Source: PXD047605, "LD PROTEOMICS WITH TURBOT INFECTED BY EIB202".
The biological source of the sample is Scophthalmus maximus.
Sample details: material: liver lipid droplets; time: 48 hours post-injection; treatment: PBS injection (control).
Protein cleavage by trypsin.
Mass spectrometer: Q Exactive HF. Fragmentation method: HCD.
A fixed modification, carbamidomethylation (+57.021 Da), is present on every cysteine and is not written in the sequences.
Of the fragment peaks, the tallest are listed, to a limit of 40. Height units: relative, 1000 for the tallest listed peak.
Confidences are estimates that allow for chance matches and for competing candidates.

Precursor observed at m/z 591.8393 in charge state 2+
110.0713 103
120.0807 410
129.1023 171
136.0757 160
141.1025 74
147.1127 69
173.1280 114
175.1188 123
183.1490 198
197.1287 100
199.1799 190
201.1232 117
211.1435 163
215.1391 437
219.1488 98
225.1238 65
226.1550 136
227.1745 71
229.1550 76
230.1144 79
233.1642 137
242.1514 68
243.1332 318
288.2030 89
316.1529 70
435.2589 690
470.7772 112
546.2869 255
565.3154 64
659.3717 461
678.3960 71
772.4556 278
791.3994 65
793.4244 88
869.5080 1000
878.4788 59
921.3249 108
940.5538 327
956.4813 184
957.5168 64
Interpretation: ELAPLIEELR, confident
PTMs: none | Elemental formula: C53H91N13O17 | Calculated monoisotopic mass: 1181.6656 Da | Explained intensity: 64% | Bonds covered: 7 of 9 | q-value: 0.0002 | Neutral mass: 1181.664 Da | Stretches of unproven order: E1-L2
Peaks accounted for:
110.0713 103 (n/a)
120.0807 410 (n/a)
129.1023 171 (n/a)
136.0757 160 (n/a)
141.1025 74 (n/a)
147.1127 69 (n/a)
173.1280 114 (n/a)
175.1188 123 (y1)
183.1490 198 (PL-CO internal)
197.1287 100 (n/a)
199.1799 190 (LI-CO internal)
201.1232 117 (n/a)
211.1435 163 (PL internal)
215.1391 437 (a2)
219.1488 98 (n/a)
225.1238 65 (b2-H2O)
226.1550 136 (n/a)
227.1745 71 (LI internal)
229.1550 76 (n/a)
230.1144 79 (n/a)
233.1642 137 (n/a)
242.1514 68 (n/a)
243.1332 318 (b2)
288.2030 89 (y2)
316.1529 70 (n/a)
435.2589 690 (y7 2+)
470.7772 112 (y8 2+)
546.2869 255 (y4)
565.3154 64 (n/a)
659.3717 461 (y5)
678.3960 71 (n/a)
772.4556 278 (y6)
791.3994 65 (n/a)
793.4244 88 (n/a)
869.5080 1000 (y7)
878.4788 59 (n/a)
921.3249 108 (n/a)
940.5538 327 (y8)
956.4813 184 (n/a)
957.5168 64 (n/a)